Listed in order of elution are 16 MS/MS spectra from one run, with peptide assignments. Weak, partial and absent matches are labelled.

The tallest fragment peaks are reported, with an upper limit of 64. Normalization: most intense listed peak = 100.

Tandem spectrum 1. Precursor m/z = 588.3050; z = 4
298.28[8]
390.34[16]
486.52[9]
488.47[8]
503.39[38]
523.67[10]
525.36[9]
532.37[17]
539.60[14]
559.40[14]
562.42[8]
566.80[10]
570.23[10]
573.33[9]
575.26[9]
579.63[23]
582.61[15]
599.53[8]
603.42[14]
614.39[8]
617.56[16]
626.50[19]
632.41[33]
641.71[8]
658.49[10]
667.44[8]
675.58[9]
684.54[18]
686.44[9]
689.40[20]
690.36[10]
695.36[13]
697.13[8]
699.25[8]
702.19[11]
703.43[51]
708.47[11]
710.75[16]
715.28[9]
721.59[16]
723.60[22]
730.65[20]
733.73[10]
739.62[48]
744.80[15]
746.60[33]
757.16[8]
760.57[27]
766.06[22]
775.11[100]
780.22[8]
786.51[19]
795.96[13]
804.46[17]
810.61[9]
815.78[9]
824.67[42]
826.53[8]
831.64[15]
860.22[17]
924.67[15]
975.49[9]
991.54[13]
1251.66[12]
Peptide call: EVVEERLH(cam)TTPEAVAELNTR
Est. probability: 0.30
Lower-ranked matches: (cam)-EVVEERLHTTPEAVAELNTR (prob. 0.10); EVVE(cam)ERLHTTPEAVAELNTR (prob. 0.10); EVVEE(cam)RLHTTPEAVAELNTR (prob. 0.10)
Same sequence; the site is what is uncertain.
Annotated peaks, assuming the first: 390.34: y3+, 503.39: y4+, 525.36: b8++, 614.39: y5-H2O+, 617.56: b10-H2O++, 626.50: b10++, 632.41: y5+, 703.43: y6+, 730.65: b12-H2O++, 739.62: b12++, 766.06: b13-H2O++, 775.11: b13++, 824.67: b14++, 860.22: b15++, 924.67: b16++, 1251.66: b10+

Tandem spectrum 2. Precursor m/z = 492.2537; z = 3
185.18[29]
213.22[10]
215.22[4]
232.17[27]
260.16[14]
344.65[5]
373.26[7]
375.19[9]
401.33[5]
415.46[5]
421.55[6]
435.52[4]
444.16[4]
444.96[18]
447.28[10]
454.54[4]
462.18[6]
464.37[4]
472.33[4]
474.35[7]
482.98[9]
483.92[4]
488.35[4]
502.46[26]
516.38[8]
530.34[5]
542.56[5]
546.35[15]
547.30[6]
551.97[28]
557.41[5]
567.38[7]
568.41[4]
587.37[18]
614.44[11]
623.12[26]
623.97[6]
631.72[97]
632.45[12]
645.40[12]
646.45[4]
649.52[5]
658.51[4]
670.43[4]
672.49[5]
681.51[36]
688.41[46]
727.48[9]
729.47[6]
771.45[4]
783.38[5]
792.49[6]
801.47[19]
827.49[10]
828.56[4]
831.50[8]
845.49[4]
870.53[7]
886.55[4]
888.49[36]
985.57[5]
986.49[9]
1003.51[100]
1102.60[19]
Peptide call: IVC(cam)VDSLTAH(cam)FR
Est. probability: 0.65
Annotated peaks: 185.18: a2+, 213.22: b2+, 373.26: b3+, 401.33: y6++, 444.96: y7++ or b8++, 472.33: b4+, 502.46: y8++, 516.38: y3+, 551.97: y9++, 587.37: y4+ or b5+, 631.72: y10++, 670.43: y5-H2O+, 681.51: y11++, 688.41: y5+, 801.47: y6+, 888.49: y7+ or b8+, 985.57: y8-H2O+, 986.49: y8-NH3+, 1003.51: y8+, 1102.60: y9+

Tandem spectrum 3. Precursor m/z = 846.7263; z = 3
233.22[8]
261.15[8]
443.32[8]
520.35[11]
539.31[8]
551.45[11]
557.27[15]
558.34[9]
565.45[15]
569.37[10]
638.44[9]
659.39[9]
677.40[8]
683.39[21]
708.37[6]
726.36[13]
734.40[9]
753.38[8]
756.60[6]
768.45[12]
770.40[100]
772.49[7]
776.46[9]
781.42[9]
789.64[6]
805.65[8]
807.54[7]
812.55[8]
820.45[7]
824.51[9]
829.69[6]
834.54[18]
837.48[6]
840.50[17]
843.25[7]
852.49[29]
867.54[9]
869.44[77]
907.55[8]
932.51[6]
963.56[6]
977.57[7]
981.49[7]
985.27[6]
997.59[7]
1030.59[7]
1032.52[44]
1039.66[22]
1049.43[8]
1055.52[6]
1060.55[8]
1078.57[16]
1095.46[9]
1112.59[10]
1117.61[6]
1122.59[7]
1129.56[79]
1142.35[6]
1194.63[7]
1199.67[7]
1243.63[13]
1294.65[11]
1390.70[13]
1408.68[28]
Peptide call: LTVGPTPDAPETDNPYVSYNC(cam)AR as its M+1 isotope
Est. probability: 0.99
Annotated peaks: 520.35: y4+, 551.45: b6-H2O+, 565.45: y9++, 569.37: b6+, 638.44: a7+, 683.39: y5+, 770.40: y6+, 781.42: b8+, 824.51: a9+, 834.54: y14-H2O++ or b9-H2O+, 840.50: prec-H2O+++, 852.49: b9+, 869.44: y7+, 985.27: y17++, 1032.52: y8+, 1060.55: b11-H2O+, 1078.57: b11+, 1112.59: y20++, 1129.56: y9+, 1243.63: y10+, 1294.65: b13+, 1390.70: b14-H2O+, 1408.68: b14+

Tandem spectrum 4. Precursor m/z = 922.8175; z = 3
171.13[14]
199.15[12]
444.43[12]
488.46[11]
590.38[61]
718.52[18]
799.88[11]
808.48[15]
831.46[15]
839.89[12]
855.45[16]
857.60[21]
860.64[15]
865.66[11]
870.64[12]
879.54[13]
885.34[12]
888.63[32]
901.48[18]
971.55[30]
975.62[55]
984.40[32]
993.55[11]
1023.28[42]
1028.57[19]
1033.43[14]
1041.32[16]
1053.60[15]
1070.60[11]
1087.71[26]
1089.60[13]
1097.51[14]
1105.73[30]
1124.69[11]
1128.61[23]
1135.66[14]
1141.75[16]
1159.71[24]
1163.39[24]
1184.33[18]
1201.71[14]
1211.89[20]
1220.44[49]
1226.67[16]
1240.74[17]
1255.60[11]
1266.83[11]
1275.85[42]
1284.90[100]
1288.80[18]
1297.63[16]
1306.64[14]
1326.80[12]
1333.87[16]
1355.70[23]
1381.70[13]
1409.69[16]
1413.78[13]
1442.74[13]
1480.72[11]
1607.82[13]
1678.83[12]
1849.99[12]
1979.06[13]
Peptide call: no reliable match

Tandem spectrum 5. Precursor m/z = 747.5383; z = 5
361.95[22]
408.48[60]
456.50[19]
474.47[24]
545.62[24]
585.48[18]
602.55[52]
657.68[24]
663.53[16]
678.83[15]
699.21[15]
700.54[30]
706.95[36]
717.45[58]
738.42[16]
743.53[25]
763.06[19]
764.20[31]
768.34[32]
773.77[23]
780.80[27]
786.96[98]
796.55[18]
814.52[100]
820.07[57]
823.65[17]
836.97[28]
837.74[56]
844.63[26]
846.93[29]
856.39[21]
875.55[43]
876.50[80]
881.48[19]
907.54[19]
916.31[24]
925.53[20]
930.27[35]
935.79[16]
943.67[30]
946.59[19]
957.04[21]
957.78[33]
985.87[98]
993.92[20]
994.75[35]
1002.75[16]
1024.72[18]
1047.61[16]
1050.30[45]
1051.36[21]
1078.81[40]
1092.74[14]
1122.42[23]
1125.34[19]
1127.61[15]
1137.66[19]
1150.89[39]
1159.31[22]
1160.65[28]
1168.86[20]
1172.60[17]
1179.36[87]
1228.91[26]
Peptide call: NVTHNSSGHILHDLFWQN(deam)M(ox)SPEGGDEPDGALADR
Est. probability: 0.60
Lower-ranked matches: NVTHNSSGHILHDLFWQ(deam)NM(ox)SPEGGDEPDGALADR (prob. 0.10); NVTHNSSGHILHDLFWQNM(ox)SPEGGDEPDGALADR as its M+1 isotope (prob. 0.10); NVTHN(deam)SSGHILHDLFWQNM(ox)SPEGGDEPDGALADR (prob. 0.05)
The extra dalton could be deamidation or an isotope peak.
Annotated peaks, assuming the first: 474.47: y4+, 602.55: y6+, 706.95: b13++, 717.45: y7+, 743.53: y15++, 814.52: y8+, 836.97: b15++, 925.53: y9-H2O+, 930.27: b16++, 943.67: y9+, 1047.61: b10+, 1125.34: b19++ or b31+++, 1160.65: b11+, 1168.86: b20++, 1172.60: y12+

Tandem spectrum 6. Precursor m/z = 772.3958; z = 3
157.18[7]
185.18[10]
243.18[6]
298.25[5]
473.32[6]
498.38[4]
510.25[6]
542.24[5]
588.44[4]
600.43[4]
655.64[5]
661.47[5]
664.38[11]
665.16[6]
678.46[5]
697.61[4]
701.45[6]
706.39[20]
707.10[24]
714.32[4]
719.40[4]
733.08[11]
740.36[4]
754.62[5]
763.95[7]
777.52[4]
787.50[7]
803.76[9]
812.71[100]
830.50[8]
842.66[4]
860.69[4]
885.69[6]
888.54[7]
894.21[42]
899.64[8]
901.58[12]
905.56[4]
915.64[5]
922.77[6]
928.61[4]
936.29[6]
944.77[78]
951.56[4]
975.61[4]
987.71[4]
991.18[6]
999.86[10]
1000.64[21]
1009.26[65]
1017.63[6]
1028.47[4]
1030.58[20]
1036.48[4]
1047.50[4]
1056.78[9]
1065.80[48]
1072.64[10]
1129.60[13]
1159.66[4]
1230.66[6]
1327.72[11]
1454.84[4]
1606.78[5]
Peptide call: ALLETYPDTYEIQVYPSRR as its M+1 isotope
Est. probability: 0.99
Annotated peaks: 185.18: b2+, 298.25: b3+, 678.46: y5+, 706.39: y11++, 763.95: y12++, 777.52: y6+, 803.76: y13-H2O++ or y13-NH3++, 812.71: y13++, 888.54: y7-NH3+, 894.21: y14++, 905.56: y7+, 944.77: y15++, 999.86: y16-H2O++, 1000.64: y8-H2O+ or y16-NH3++, 1009.26: y16++, 1056.78: y17-H2O++, 1065.80: y17++, 1129.60: y9-H2O+, 1606.78: y13-NH3+

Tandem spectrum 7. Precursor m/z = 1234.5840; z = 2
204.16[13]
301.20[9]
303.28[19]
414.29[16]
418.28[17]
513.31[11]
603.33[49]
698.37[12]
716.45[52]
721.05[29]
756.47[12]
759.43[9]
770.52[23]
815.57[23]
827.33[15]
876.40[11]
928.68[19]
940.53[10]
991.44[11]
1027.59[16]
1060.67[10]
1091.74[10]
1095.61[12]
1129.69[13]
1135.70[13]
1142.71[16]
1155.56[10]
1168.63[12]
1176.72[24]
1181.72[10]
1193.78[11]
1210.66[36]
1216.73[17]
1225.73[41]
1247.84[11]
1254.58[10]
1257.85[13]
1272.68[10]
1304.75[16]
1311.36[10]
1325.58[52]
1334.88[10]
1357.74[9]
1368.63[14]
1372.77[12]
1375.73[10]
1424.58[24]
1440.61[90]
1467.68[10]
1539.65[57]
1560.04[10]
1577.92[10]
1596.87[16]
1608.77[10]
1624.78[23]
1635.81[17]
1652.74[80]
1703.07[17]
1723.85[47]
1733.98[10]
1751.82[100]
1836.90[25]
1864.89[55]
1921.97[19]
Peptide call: DGLYTEMREDDDVLVLGQDVGK as its M+1 isotope
Est. probability: 0.99
Annotated peaks: 204.16: y2+, 303.28: y3+, 418.28: y4+, 603.33: y6+, 698.37: y7-H2O+, 716.45: y7+, 721.05: b12++, 770.52: b13++, 815.57: y8+, 876.40: b15++, 928.68: y9+, 1027.59: y10+, 1091.74: y19++, 1095.61: b9+, 1142.71: y11+, 1176.72: y21++, 1210.66: b10+, 1257.85: y12+, 1325.58: b11+, 1372.77: y13+, 1440.61: b12+, 1539.65: b13+, 1624.78: a14+, 1635.81: b14-NH3+, 1652.74: b14+, 1723.85: a15+, 1751.82: b15+, 1836.90: a16+, 1864.89: b16+, 1921.97: b17+

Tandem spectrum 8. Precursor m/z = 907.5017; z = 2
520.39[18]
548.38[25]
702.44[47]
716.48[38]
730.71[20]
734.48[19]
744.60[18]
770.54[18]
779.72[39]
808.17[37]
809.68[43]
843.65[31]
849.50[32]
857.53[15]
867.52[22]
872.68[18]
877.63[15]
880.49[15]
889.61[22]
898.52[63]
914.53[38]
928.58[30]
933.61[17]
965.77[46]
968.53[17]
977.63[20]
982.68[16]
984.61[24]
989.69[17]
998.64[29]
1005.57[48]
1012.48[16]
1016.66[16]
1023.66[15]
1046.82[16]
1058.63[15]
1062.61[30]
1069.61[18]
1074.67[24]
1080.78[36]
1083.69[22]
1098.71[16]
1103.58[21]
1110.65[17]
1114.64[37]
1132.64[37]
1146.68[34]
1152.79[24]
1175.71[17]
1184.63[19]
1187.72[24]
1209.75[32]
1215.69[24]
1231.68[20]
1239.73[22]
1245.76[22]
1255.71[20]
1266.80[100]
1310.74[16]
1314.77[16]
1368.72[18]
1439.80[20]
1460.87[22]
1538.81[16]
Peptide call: LFELASHDAVTALAVQK as its M+1 isotope
Est. probability: 0.65
Annotated peaks: 984.61: b9+, 998.64: y10-NH3+, 1083.69: b10+, 1152.79: y11+, 1184.63: b11+, 1239.73: y12+, 1255.71: b12+, 1310.74: y13+, 1368.72: b13+, 1439.80: b14+, 1538.81: b15+

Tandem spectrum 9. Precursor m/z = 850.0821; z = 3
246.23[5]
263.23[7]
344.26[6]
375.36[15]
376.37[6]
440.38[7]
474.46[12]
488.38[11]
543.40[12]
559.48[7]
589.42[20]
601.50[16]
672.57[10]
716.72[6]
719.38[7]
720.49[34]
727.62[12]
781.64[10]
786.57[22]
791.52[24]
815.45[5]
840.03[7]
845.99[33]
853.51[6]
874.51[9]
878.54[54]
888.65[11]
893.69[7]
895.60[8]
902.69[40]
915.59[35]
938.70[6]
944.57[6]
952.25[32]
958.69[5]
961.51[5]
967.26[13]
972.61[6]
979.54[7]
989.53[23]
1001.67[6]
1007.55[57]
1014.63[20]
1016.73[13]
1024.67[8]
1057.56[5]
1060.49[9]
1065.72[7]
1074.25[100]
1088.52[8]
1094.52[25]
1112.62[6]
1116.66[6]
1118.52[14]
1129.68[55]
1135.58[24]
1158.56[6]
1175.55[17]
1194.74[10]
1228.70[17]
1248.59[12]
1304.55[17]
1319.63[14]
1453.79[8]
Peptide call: YVLVDEMEDPGAVDVENALIEAR as its M+1 isotope
Est. probability: 0.99
Annotated peaks: 246.23: y2+, 263.23: b2+, 375.36: y3+, 488.38: y4+, 601.50: y5+, 672.57: y6+, 719.38: b6+, 727.62: y14++, 786.57: y7+, 915.59: y8+, 938.70: b17++, 961.51: b8-H2O+, 1014.63: y9+, 1094.52: b9+, 1112.62: y10-NH3+, 1129.68: y10+, 1228.70: y11+, 1248.59: b11+, 1319.63: b12+, 1453.79: y14+

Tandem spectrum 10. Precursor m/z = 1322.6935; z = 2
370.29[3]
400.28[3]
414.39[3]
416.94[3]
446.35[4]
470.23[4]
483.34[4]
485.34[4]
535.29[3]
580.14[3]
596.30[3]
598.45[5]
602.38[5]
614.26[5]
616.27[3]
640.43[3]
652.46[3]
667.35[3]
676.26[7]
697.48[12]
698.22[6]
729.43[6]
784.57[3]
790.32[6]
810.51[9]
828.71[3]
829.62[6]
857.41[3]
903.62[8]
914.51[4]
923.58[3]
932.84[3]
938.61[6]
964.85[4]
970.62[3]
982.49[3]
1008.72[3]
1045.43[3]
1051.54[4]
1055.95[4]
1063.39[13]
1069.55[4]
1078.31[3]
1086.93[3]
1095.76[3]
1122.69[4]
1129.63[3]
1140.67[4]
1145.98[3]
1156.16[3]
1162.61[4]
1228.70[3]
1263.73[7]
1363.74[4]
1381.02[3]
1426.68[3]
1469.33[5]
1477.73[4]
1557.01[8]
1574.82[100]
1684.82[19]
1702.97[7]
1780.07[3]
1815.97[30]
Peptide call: LVDSGAATILQPDVTVC(cam)GGITEWLK as its M+1 isotope
Est. probability: 0.99
Annotated peaks: 446.35: y3+, 596.30: b7-H2O+, 614.26: b7+, 676.26: y5+, 697.48: b8-H2O+, 810.51: b9-H2O+, 829.62: y7-NH3+, 903.62: y8+, 923.58: b10-H2O+, 1051.54: b11-H2O+, 1063.39: y9+, 1069.55: b11+, 1162.61: y10+, 1363.74: b14-NH3+, 1477.73: y13+, 1574.82: y14+, 1684.82: y15-H2O+, 1702.97: y15+, 1780.07: b18-H2O+, 1815.97: y16+

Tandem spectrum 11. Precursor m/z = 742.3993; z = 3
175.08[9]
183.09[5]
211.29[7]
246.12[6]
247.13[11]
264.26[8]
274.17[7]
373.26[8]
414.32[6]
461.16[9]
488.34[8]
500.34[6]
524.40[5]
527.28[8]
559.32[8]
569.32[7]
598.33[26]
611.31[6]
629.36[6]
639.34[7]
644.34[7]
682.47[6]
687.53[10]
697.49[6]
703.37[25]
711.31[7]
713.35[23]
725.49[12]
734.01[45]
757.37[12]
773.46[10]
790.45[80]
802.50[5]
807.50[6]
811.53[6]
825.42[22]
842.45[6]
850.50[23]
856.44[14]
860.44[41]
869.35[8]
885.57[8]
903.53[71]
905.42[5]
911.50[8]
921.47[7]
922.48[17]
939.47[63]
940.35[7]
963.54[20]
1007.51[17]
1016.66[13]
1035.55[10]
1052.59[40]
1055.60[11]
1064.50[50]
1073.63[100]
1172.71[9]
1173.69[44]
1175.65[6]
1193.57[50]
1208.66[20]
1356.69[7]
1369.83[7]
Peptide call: LPVVDDADNLVGIISNTDVVR as its M+1 isotope
Est. probability: 0.99
Annotated peaks: 175.08: y1+, 183.09: a2+, 211.29: b2+, 274.17: y2+, 373.26: y3+, 488.34: y4+, 524.40: b5+, 639.34: b6+, 682.47: a7+, 703.37: y6+, 773.46: y7-NH3+, 790.45: y7+, 807.50: b8-H2O+, 825.42: b8+, 860.44: b17-H2O++, 885.57: y8-H2O+, 903.53: y8+, 911.50: a9+, 921.47: b9-H2O+, 922.48: b9-NH3+, 939.47: b9+, 940.35: b9+ M+1, 1007.51: y19++, 1016.66: y9+, 1035.55: b10-NH3+, 1052.59: b10+, 1055.60: y10-H2O+, 1073.63: y10+, 1172.71: y11+, 1208.66: b12+

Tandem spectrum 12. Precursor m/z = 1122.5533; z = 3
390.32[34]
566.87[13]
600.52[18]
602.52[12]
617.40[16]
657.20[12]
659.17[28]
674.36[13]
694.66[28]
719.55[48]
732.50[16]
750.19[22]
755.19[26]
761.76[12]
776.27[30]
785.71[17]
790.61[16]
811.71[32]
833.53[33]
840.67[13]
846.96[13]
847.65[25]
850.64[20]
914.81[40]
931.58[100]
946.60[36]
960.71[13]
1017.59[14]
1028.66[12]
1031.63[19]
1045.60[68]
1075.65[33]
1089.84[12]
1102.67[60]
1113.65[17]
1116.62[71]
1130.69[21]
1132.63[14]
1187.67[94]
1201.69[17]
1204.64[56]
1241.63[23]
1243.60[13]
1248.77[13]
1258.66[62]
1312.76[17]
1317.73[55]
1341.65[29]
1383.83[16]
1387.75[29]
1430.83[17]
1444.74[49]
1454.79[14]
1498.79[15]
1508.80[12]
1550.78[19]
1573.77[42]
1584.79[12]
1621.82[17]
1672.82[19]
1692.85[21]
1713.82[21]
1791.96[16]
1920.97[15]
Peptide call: LAPEHPFPAAVADAYAAVEWAAANPDTIDGTGR as its M+1 isotope
Est. probability: 0.90
Annotated peaks: 390.32: y4+, 617.40: a6+, 659.17: b13++, 694.66: b14++, 719.55: y7+, 776.27: b15++, 811.71: b16++, 846.96: b17++, 931.58: y9+, 960.71: b9+, 1028.66: y30+++ or y10-NH3+, 1031.63: b10+, 1045.60: y10+, 1089.84: b21++, 1102.67: a11+, 1116.62: y11+, 1130.69: b11+, 1187.67: y12+, 1201.69: b12+, 1241.63: y13-NH3+, 1258.66: y13+, 1387.75: b14+, 1430.83: b28++, 1444.74: y14+, 1550.78: b15+, 1573.77: y15+, 1621.82: b16+, 1672.82: y16+, 1692.85: b17+, 1791.96: b18+, 1920.97: b19+

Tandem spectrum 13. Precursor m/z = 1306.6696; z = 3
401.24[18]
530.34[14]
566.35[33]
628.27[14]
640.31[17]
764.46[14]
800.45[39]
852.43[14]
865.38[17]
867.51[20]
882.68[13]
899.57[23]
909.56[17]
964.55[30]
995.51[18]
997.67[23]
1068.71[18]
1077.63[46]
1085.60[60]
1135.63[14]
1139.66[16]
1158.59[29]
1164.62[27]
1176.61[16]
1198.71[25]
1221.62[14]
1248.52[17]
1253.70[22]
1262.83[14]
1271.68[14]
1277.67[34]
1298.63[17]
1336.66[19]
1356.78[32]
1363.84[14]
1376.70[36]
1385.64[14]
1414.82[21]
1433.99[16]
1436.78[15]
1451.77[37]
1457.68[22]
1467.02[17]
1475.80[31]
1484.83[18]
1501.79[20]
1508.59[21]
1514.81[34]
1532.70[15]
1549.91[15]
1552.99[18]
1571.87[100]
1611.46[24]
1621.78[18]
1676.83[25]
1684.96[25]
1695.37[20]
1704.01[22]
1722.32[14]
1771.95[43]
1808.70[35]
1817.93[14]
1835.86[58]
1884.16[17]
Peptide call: TRDEEFSVLSGDDGLTLPVLSIGGTGTISVVGNVEPER as its M+2 isotope
Est. probability: 0.99
Annotated peaks: 401.24: y3+, 530.34: y4+, 800.45: y7+, 865.38: b7+, 899.57: y8+, 964.55: b8+, 1077.63: b9+, 1085.60: y10+, 1164.62: b10+, 1198.71: y11+, 1221.62: b11+, 1271.68: b25-H2O++, 1336.66: b12+, 1356.78: y13+, 1376.70: y28++, 1451.77: b13+, 1457.68: y14+, 1514.81: y15+, 1549.91: b31-H2O++, 1571.87: y16+, 1621.78: b15+, 1684.96: y17+, 1771.95: y18+, 1817.93: b17-H2O+, 1835.86: b17+

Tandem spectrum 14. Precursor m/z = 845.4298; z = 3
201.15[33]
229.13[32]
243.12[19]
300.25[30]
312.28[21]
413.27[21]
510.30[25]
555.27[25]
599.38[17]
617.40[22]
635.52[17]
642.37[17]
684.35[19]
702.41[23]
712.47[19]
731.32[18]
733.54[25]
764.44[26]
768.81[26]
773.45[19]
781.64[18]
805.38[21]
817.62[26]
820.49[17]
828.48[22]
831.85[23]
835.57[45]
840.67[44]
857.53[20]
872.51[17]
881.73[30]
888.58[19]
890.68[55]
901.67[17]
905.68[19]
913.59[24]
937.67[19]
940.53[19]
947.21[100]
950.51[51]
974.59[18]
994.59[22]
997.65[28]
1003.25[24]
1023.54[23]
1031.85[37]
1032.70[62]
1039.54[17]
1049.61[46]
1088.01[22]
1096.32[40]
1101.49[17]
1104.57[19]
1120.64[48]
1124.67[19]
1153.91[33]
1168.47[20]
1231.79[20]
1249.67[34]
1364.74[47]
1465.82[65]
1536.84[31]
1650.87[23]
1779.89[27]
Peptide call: EVLEGIIENATDEAVDAFKDQVK as its M+1 isotope
Est. probability: 0.99
Annotated peaks: 201.15: a2+, 229.13: b2+, 510.30: b5-H2O+, 599.38: y5-H2O+, 617.40: y5+, 733.54: y13++, 764.44: y6+, 768.81: y14++, 835.57: y7+, 890.68: y16++, 947.21: y17++, 950.51: y8+, 994.59: y18-H2O++, 997.65: b9+, 1031.85: y19++, 1049.61: y9+, 1096.32: y20++, 1120.64: y10+, 1249.67: y11+, 1364.74: y12+, 1465.82: y13+, 1536.84: y14+, 1650.87: y15+, 1779.89: y16+

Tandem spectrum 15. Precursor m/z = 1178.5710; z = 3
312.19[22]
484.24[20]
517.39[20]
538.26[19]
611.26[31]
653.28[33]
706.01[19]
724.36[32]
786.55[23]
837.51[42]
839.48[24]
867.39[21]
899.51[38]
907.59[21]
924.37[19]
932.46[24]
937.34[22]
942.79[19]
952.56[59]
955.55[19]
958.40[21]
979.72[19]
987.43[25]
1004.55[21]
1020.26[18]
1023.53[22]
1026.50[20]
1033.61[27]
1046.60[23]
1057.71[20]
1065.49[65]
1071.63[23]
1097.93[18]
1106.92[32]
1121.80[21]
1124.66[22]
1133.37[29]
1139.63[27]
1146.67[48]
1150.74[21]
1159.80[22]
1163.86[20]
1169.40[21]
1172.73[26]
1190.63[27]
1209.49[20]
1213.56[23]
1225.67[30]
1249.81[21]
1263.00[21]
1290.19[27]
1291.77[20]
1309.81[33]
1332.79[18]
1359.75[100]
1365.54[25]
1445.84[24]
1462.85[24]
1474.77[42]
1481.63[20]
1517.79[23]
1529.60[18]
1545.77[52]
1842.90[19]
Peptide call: WADYSTLDADAVAPVDPTVADPEAYLGVLGMPGR as its M+1 isotope
Est. probability: 0.90
Annotated peaks: 312.19: y3-NH3+ or b5++, 517.39: y5+, 724.36: b6+, 786.55: y8+, 837.51: b7+, 899.51: y9+, 952.56: b8+, 979.72: y19++, 1023.53: b9+, 1209.49: b11+, 1359.75: y13+, 1474.77: y14+, 1545.77: y15+, 1842.90: y18+

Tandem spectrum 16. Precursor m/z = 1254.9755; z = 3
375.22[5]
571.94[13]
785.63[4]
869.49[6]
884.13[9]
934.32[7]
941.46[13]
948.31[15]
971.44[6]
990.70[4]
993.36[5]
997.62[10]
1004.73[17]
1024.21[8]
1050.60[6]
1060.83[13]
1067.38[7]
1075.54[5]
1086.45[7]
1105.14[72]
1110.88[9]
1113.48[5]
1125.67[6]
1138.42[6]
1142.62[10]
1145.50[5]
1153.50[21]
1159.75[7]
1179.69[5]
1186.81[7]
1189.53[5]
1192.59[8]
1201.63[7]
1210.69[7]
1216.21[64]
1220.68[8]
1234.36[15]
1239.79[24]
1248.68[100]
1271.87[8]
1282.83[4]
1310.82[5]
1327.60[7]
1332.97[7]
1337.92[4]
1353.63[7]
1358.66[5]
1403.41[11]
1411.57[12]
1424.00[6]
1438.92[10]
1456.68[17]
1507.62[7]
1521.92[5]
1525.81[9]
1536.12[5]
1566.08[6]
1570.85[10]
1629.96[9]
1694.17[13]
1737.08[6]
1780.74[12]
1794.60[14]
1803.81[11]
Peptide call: DAFDIIHERTEENPVQILVTAVENAAPREETVR as its M+1 isotope
Est. probability: 0.99
Annotated peaks: 375.22: y3+, 571.94: y10++, 884.13: b15++, 941.46: b8+, 948.31: b16++, 1004.73: b17++, 1060.83: b18++, 1105.14: y29+++, 1110.88: b19++, 1125.67: y10-NH3+, 1142.62: y10+, 1153.50: y21++, 1216.21: y32+++, 1248.68: prec-H2O+++, 1271.87: y11+, 1282.83: y23++, 1310.82: b23++, 1327.60: b11+, 1353.63: y12-NH3+, 1358.66: b24-H2O++, 1403.41: b25++, 1411.57: y25++, 1438.92: b26++, 1456.68: b12+, 1525.81: y14-NH3+, 1570.85: b13+, 1629.96: b29++, 1694.17: b30++, 1794.60: b32++

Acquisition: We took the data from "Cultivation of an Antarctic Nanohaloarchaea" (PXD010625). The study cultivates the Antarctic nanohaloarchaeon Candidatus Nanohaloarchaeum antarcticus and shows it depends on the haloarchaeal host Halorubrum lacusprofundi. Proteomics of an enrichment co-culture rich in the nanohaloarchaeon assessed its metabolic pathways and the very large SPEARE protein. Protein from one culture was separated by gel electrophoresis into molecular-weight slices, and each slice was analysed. Enzyme used for proteolysis: trypsin. Acquired on Orbitrap Fusion Lumos. Fragment tolerance: 0.5 m/z.